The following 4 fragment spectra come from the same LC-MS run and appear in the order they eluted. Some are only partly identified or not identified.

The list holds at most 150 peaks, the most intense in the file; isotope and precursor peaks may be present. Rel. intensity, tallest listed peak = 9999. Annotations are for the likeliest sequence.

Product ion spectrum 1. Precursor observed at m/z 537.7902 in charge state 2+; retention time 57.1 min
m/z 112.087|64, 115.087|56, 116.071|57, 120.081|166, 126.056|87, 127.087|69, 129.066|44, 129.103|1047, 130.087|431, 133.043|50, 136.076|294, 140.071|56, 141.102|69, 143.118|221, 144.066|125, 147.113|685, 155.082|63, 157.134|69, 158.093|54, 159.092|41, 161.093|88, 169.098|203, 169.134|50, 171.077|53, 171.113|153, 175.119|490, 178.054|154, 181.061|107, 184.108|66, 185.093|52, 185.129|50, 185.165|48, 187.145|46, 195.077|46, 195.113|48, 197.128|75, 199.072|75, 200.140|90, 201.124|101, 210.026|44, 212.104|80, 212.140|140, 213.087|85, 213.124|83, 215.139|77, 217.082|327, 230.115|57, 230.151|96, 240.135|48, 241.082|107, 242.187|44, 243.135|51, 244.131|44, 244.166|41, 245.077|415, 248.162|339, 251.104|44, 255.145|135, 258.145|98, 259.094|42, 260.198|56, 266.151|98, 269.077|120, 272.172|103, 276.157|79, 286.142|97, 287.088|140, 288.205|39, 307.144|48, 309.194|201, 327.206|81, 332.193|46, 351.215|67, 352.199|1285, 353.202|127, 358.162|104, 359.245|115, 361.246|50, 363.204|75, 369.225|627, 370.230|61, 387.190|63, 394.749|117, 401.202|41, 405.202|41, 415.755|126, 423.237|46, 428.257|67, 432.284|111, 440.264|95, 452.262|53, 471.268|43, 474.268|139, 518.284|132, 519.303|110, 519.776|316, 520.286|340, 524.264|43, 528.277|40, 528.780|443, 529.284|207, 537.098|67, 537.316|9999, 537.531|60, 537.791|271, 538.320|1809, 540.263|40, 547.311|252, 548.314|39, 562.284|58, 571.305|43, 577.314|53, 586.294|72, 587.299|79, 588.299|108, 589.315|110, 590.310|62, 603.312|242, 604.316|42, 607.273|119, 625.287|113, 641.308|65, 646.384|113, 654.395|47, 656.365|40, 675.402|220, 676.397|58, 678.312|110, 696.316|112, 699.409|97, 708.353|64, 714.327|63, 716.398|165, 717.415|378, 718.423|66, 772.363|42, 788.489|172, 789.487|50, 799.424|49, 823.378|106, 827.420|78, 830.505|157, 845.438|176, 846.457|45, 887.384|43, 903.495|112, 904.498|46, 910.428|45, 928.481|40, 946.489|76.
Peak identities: 129.103 = y1-H2O, 130.087 = y1-NH3, 144.066 = a1, 147.113 = y1, 230.151 = y2-H2O, 248.162 = y2, 259.094 = a2, 269.077 = b2-H2O, 287.088 = b2, 361.246 = y3, 394.749 = y7++, 401.202 = int DALT, 432.284 = y4, 452.262 = y8++, 528.780 = precursor-H2O++, 529.284 = precursor-H2O++ isotope, 537.791 = precursor++, 547.311 = y5, 548.314 = y5 isotope, 625.287 = b5-H2O, 675.402 = y6, 696.316 = b6-H2O, 714.327 = b6, 788.489 = y7, 789.487 = y7 isotope, 799.424 = a7, 827.420 = b7
Peptide: [Acetyl]-EDLKDALTK, fairly confident, 90%
Mods: acetylation on the N-terminus; Theoretical neutral mass: 1073.5605 Da; Error: +5.0 ppm; From protein: La protein homolog (A0A8R1WIK7); Taxon: Bombyx mori

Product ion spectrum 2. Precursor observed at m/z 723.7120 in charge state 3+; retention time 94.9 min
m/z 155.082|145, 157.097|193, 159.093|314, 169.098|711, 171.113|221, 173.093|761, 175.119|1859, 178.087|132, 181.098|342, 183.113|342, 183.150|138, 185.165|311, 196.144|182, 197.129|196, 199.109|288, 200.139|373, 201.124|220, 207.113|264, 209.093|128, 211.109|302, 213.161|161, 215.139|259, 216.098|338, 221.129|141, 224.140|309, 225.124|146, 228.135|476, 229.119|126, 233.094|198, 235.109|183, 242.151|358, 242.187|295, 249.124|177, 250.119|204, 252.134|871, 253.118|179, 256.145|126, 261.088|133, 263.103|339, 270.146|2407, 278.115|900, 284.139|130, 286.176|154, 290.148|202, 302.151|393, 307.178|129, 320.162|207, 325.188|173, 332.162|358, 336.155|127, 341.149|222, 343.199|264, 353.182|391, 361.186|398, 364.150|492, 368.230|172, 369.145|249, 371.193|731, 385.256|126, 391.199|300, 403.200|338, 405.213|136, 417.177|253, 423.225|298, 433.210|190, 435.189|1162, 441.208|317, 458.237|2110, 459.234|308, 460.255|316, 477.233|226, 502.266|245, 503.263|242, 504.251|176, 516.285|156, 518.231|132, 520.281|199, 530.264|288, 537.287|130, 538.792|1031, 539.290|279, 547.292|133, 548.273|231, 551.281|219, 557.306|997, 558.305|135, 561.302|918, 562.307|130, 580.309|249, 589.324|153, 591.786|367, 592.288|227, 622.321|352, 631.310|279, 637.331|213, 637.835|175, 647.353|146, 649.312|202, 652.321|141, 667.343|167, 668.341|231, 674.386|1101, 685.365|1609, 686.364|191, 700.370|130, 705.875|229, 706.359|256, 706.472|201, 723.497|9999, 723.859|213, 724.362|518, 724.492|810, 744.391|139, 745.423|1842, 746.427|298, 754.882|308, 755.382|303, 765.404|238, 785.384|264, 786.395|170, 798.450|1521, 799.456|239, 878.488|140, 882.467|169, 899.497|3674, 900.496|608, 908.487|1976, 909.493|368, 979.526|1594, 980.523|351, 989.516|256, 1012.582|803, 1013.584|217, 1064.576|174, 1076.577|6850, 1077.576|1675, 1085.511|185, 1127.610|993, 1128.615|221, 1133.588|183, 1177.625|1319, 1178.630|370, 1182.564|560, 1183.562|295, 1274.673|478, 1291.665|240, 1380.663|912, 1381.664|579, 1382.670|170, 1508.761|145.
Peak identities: 157.097 = b2, 159.093 = immonium W, 302.151 = b3-H2O, 320.162 = b3, 405.213 = y3-H2O, 417.177 = b4-H2O, 423.225 = y3, 435.189 = b4, 441.208 = y7-H2O++, 520.281 = a5, 530.264 = b5-H2O, 548.273 = b5, 551.281 = y4, 591.786 = y9++, 592.288 = y9++ isotope, 622.321 = y5, 754.882 = y12++, 755.382 = y12++ isotope, 785.384 = y6, 1085.511 = y8, 1182.564 = y9, 1183.562 = y9 isotope, 1380.663 = y11, 1381.664 = y11 isotope, 1382.670 = y11 2nd isotope, 1508.761 = y12
Peptide: GVYN[Deamidated]IIKPTPWNYAQFEK, leaning, 75%; else GVYNIIKPTPWNYAQFEK at M+1, doubtful, 15%

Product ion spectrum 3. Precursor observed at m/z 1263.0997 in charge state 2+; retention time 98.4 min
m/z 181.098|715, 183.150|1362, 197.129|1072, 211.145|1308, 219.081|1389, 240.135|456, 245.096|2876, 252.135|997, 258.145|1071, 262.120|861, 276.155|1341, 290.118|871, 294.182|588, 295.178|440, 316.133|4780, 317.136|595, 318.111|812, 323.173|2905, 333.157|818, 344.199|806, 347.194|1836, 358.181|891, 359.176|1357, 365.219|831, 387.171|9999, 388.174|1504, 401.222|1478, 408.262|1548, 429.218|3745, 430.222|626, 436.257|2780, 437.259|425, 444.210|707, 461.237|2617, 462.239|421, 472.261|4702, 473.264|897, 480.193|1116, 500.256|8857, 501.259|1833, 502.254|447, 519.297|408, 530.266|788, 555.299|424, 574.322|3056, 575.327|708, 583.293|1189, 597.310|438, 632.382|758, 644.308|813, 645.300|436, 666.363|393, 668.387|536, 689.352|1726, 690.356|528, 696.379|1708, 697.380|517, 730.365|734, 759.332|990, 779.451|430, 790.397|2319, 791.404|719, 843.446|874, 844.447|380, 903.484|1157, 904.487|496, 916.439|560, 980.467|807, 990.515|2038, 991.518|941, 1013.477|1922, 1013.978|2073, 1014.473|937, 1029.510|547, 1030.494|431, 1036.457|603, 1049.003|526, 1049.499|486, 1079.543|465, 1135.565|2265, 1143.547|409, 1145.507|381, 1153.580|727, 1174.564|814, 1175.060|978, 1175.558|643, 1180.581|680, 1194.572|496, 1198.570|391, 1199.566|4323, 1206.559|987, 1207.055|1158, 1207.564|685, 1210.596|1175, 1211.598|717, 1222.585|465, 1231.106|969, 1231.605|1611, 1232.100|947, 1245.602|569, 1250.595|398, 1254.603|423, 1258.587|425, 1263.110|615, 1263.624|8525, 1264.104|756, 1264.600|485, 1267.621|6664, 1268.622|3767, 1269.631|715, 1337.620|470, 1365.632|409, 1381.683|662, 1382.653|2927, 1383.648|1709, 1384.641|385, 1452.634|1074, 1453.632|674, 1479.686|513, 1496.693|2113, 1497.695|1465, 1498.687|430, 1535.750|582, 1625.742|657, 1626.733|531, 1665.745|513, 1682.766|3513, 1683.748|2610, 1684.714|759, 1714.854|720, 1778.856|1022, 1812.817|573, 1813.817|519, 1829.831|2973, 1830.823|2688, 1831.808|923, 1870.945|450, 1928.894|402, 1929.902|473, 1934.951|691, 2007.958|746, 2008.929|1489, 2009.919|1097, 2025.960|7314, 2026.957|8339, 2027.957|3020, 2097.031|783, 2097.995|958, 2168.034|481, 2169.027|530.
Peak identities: 183.150 = a2, 197.129 = int PV, 211.145 = b2, 219.081 = int M[Oxidation]A, 240.135 = int AAP, 245.096 = int PM[Oxidation], 258.145 = y2-H2O, 276.155 = y2, 290.118 = int M[Oxidation]AA, 294.182 = b3-CH4SO, 316.133 = int PM[Oxidation]A, 317.136 = int PM[Oxidation]A isotope, 344.199 = int PVF, 347.194 = y3, 358.181 = b3, 365.219 = b4-CH4SO, 387.171 = int PM[Oxidation]AA, 388.174 = int PM[Oxidation]AA isotope, 401.222 = a4, 429.218 = b4, 430.222 = b4 isotope, 436.257 = b5-CH4SO, 437.259 = b5-CH4SO isotope, 444.210 = y4-NH3, 461.237 = y4, 462.239 = y4 isotope, 472.261 = a5, 473.264 = a5 isotope, 500.256 = b5, 501.259 = b5 isotope, 530.266 = int PVFGE, 574.322 = y5, 575.327 = y5 isotope, 583.293 = int PM[Oxidation]AAPV, 597.310 = b6, 632.382 = b7-CH4SO, 644.308 = int PVFGEN, 668.387 = a7, 689.352 = y6, 690.356 = y6 isotope, 696.379 = b7, 697.380 = b7 isotope, 779.451 = b8-CH4SO, 790.397 = y7, 791.404 = y7 isotope, 843.446 = b8, 844.447 = b8 isotope, 903.484 = y8, 904.487 = y8 isotope, 990.515 = y9, 991.518 = y9 isotope, 1013.477 = y19++, 1013.978 = y19++ isotope, 1014.473 = y19++ 2nd isotope, 1029.510 = b10, 1049.003 = y20++, 1049.499 = y20++ isotope, 1135.565 = y10-H2O, 1143.547 = b11, 1153.580 = y10, 1174.564 = y23-CH4SO++, 1175.060 = y23-CH4SO++ isotope, 1175.558 = y23-CH4SO++ 2nd isotope, 1206.559 = y23++, 1207.055 = y23++ isotope, 1207.564 = y23++ 2nd isotope, 1210.596 = y11, 1211.598 = y11 isotope, 1231.106 = precursor-CH4SO++, 1231.605 = precursor-CH4SO++ isotope, 1232.100 = precursor-CH4SO++ 2nd isotope, 1250.595 = y12-NH3, 1258.587 = b12, 1263.110 = precursor++, 1267.621 = y12, 1268.622 = y12 isotope, 1269.631 = y12 2nd isotope, 1365.632 = y13-NH3, 1382.653 = y13, 1383.648 = y13 isotope, 1384.641 = y13 2nd isotope, 1496.693 = y14, 1497.695 = y14 isotope, 1498.687 = y14 2nd isotope, 1625.742 = y15, 1626.733 = y15 isotope, 1665.745 = y16-NH3, 1682.766 = y16, 1812.817 = y17-NH3, 1813.817 = y17-NH3 isotope, 1829.831 = y17, 1830.823 = y17 isotope, 1928.894 = y18, 1929.902 = y18 isotope, 2008.929 = y19-NH3, 2009.919 = y19-NH3 isotope, 2025.960 = y19, 2026.957 = y19 isotope, 2027.957 = y19 2nd isotope, 2168.034 = y21, 2169.027 = y21 isotope
Peptide: IPM[Oxidation]AAPVFGENN[Deamidated]GGYSLTDLNAEK, confident, 98%
Mods: oxidation on M3 and deamidation on N12; Theoretical neutral mass: 2524.1792 Da; Error: +2.2 ppm

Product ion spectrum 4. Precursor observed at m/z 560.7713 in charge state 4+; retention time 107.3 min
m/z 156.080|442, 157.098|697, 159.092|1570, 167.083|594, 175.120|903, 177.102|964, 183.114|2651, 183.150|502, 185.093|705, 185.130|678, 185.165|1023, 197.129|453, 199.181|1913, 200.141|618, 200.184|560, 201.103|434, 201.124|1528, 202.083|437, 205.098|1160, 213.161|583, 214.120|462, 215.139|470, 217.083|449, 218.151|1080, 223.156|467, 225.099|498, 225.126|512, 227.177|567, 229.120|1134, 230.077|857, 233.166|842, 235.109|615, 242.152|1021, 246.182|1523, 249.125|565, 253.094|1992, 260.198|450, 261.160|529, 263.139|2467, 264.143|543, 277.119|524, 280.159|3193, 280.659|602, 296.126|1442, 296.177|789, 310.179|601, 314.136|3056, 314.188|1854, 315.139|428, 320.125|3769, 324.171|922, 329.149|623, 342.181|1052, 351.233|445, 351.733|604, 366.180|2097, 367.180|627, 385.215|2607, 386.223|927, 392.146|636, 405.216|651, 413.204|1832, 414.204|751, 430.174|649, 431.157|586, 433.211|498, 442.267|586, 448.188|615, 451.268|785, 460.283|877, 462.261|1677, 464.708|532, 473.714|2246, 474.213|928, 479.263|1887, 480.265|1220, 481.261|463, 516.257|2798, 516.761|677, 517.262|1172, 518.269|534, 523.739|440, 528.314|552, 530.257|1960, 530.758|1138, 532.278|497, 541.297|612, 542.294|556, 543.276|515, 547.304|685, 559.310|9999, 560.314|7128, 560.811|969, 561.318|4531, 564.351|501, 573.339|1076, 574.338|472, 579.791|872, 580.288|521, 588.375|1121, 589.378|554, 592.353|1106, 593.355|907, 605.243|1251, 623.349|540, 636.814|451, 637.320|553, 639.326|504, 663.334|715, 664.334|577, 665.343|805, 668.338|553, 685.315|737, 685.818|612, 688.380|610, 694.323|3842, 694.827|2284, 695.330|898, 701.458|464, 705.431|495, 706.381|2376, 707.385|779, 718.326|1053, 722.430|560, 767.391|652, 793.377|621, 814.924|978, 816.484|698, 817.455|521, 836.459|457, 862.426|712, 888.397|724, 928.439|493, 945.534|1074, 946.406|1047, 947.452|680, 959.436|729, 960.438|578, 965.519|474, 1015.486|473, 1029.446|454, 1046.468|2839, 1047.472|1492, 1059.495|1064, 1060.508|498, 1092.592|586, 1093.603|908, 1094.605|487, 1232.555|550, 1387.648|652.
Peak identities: 159.092 = immonium W, 246.182 = y2, 280.159 = y5++, 280.659 = y5++ isotope, 296.126 = int PSE-H2O, 314.136 = int PSE, 314.188 = a2, 315.139 = int PSE isotope, 324.171 = b2-H2O, 329.149 = int VND, 342.181 = b2, 366.180 = int HDI, 367.180 = int HDI isotope, 413.204 = int PSEV, 414.204 = int PSEV isotope, 462.261 = y4, 464.708 = b8-H2O++, 473.714 = b8++, 474.213 = b8++ isotope, 516.257 = y13+++, 530.257 = b9++, 530.758 = b9++ isotope, 541.297 = y5-H2O, 579.791 = b10++, 580.288 = b10++ isotope, 636.814 = b11++, 637.320 = b11++ isotope, 639.326 = y11-NH3++, 685.315 = b12-H2O++, 685.818 = b12-H2O++ isotope, 688.380 = y6-H2O, 694.323 = b6, 695.330 = b6 isotope, 706.381 = y6, 707.385 = y6 isotope, 946.406 = b8, 1059.495 = b9, 1060.508 = b9 isotope, 1387.648 = b12
Peptide: [Acetyl]-LWSAGHHDIVNDFFPSEVK, leaning, 80%; else something unlisted, doubtful, 20%

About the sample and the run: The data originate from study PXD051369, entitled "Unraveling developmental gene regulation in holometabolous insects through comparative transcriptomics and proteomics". The origin of the sample is Bombyx mori. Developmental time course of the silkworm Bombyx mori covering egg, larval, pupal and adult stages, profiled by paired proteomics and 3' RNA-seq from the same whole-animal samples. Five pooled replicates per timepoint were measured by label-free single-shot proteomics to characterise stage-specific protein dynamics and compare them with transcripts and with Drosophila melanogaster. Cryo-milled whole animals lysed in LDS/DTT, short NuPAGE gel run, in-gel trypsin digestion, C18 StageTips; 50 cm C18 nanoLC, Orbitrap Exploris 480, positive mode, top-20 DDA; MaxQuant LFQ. Sample details: material: whole animal; time: pupa, day 3 post-pupation; stage: pupa. Digestion: trypsin. Fragmentation: HCD; instrument: Orbitrap Exploris 480.